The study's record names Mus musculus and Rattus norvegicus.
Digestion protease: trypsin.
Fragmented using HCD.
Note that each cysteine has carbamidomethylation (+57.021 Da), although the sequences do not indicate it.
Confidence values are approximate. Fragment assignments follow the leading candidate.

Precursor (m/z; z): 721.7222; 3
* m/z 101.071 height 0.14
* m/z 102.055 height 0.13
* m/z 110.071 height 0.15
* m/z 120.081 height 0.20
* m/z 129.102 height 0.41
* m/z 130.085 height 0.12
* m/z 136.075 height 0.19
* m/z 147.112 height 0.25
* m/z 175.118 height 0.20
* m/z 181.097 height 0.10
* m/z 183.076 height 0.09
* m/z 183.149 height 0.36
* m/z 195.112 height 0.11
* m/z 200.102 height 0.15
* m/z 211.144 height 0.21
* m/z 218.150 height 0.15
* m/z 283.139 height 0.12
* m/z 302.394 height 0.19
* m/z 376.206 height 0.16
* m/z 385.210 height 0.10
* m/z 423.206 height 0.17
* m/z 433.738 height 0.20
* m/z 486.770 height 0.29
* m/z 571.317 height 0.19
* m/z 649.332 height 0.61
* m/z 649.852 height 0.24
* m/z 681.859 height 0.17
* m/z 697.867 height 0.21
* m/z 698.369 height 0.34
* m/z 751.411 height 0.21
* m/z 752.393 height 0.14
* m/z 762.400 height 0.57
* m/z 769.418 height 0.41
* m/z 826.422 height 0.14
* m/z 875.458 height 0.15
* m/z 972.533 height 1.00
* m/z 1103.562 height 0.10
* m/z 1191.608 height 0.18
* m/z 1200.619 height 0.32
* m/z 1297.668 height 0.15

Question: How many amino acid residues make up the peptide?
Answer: Its length is 20 residues.

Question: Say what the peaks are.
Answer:
147.112,y1 +K
218.150,y2 +A
762.400,y7
972.533,y9 +PI
486.770,y9^2
1103.562,y10 +M
1200.619,y11 +P
1297.668,y12 +P
697.867,y13^2 +P
571.317,b5
769.418,b7 +PT
385.210,b7^2
433.738,b8^2 +P
1191.608,b11 +PPM
129.102,y1-18
130.085,y1-17
751.411,b7-18
752.393,b7-17
376.206,b7-18^2
183.149,int(PI-28)
195.112,int(PP)
211.144,int(PI)
423.206,int(PPPM)
101.071,Imm-Q
102.055,Imm-E
698.369,y13^2 13C

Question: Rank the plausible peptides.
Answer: KSLNQPTPPPMPILSQSEAK, 99%

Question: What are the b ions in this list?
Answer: b5, b7, b8 and b11.

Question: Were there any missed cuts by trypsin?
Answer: It contains 1, located after K1.

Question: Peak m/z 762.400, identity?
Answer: The ion y7 accounts for m/z 762.400: the last 7 residues (LSQSEAK), charge 1+.

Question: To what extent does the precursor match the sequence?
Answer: The computed m/z is 721.7208; the error is therefore +2.0 ppm.